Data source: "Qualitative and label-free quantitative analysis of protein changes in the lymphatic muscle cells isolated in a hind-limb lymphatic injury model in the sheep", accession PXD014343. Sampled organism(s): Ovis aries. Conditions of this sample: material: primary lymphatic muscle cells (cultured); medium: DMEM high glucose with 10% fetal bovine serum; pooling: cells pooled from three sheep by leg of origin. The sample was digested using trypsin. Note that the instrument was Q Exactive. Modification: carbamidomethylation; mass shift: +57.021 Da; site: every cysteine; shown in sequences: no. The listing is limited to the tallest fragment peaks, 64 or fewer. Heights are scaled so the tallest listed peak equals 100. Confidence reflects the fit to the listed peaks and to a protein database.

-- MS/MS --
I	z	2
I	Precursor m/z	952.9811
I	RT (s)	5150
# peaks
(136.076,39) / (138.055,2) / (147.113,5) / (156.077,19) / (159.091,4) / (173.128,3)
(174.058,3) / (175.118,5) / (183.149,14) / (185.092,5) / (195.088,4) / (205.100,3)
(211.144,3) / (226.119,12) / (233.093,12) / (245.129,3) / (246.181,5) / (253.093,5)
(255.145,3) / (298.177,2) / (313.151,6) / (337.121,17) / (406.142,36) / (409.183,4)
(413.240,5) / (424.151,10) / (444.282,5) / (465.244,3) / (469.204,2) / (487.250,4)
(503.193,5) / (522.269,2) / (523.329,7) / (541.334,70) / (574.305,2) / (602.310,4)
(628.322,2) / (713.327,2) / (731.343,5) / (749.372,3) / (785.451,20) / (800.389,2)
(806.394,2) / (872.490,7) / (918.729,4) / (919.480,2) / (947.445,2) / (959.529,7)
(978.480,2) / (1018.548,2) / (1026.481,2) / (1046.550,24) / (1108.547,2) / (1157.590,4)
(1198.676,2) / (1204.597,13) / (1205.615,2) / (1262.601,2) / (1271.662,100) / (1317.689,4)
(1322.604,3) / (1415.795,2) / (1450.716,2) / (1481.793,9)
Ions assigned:
147.113: y1 +K
246.181: y2 +V
444.282: y4 +PT
541.334: y5 +P
785.451: y7 +PF
872.490: y8 +S
1046.550: y10 +SS
1271.662: y12 +PQ
1481.793: y14 +PI
174.058: b1 +(+42.01)-M
337.121: b2 +Y
424.151: b3 +S
731.343: b6 +PIP
1157.590: y11-NH3
406.142: b3-H2O
503.193: b4-H2O
713.327: b6-H2O
183.149: PI-CO internal
185.092: SP internal
211.144: PI internal
226.119: PQ internal
245.129: PF internal
298.177: SPI internal
313.151: PQS internal
136.076: Imm-Y
Interpretation: (+42.01)-MYSPIPQSSSPFPPTVK
Posterior probability: 99%
Runners-up: none
PTMs: acetylation on the N-terminus
Molecular formula: C88H133N19O26S
Intensity explained: 72%
Observed mass: 1903.948 Da